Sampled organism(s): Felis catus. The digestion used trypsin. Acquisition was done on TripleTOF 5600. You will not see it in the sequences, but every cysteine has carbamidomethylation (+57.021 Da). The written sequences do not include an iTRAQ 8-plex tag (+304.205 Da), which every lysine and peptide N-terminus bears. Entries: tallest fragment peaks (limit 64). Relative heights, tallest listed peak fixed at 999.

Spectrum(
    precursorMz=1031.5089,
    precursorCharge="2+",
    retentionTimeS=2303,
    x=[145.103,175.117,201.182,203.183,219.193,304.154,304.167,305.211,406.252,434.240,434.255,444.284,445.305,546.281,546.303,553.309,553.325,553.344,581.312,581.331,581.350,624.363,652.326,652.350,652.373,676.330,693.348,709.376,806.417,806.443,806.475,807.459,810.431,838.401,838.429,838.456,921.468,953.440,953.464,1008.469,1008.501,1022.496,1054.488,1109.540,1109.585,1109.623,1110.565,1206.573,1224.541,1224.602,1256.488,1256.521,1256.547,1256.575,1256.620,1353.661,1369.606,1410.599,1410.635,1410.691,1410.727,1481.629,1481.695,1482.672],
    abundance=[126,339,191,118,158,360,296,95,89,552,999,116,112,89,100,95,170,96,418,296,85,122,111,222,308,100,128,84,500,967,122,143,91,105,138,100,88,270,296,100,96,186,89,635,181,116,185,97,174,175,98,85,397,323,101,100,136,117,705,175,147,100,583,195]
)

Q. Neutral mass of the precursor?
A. The calculation (m/z − 1.00728) × 2 returns 2061.003 Da.

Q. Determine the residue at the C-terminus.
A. Arginine, i.e. R.

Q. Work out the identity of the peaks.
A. 175.12 [y_1], 304.17 [y_2], 546.28 [y_4], 693.35 [y_5], 806.44 [y_6], 921.47 [y_7], 1008.50 [y_8], 1109.54 [y_9], 1410.64 [y_12], 1481.70 [y_13], 434.26 [b_1], 581.33 [b_2], 652.35 [b_3], 709.38 [b_4], 838.43 [b_5], 953.44 [b_6], 1054.49 [b_7], 1256.55 [b_9], 676.33 [y_5-NH3], 1206.57 [y_10-H2O], 553.33 [a_2], 624.36 [a_3], 810.43 [a_5], 1022.50 [prec-H2O^2], 305.21 [intact tag]

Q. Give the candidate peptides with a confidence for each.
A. EFAGEDTSDLFLEER
Probability: 0.99

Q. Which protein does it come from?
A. Importin N-terminal domain-containing protein (XPO1, A0ABI7VS72), residues 1024 to 1038.

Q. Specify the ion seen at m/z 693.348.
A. Ion: y_5. m/z: 693.348. Corresponds to the last 5 residues (FLEER), charge 1+.

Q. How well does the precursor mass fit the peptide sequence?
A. A theoretical m/z of 1031.4995 puts the error at +9.1 ppm.

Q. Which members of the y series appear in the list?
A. y1, y2, y4, y5, y6, y7, y8, y9, y12 and y13.